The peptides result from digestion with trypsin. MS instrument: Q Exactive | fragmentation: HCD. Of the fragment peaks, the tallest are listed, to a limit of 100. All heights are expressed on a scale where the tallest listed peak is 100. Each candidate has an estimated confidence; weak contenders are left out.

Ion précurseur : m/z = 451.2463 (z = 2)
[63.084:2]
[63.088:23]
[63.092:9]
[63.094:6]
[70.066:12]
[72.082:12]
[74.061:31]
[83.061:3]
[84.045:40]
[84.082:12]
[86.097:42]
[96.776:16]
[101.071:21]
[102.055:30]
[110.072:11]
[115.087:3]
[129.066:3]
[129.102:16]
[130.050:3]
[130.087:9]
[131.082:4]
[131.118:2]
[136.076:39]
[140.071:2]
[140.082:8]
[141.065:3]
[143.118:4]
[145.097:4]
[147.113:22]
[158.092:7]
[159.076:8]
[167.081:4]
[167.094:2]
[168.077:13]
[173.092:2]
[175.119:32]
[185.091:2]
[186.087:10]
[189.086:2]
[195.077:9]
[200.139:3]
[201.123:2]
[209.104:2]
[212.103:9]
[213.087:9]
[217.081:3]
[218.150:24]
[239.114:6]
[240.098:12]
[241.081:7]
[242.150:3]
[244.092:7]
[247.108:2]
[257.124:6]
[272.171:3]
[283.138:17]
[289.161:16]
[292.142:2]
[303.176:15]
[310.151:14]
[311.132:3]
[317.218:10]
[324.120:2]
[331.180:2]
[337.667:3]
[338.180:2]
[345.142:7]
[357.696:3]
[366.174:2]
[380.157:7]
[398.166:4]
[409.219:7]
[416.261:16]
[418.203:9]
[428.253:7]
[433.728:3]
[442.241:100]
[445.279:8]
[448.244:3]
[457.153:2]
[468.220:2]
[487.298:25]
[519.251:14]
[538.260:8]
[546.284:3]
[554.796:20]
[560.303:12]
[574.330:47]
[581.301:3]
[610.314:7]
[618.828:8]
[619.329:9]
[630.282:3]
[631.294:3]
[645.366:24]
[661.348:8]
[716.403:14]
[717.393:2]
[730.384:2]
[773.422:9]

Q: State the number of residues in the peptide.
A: Length: 9 residues.

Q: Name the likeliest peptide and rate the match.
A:
1) QGAASALQR	99%

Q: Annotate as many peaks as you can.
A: Q-NH3 immonium at 84.05, L/I immonium at 86.10, a1 at 101.07, a2 at 158.09, b2-H2O at 168.08, y1 at 175.12, b2 at 186.09, b3-H2O at 239.11, b3-NH3 at 240.10, b3 at 257.12, y2 at 303.18, b4-H2O at 310.15, b4-NH3 at 311.13, b5-NH3 at 398.17, y3 at 416.26, p-H2O++ at 442.24, b6-H2O at 468.22, y4 at 487.30, y5 at 574.33, b7-H2O at 581.30, y6 at 645.37, y7 at 716.40, y8 at 773.42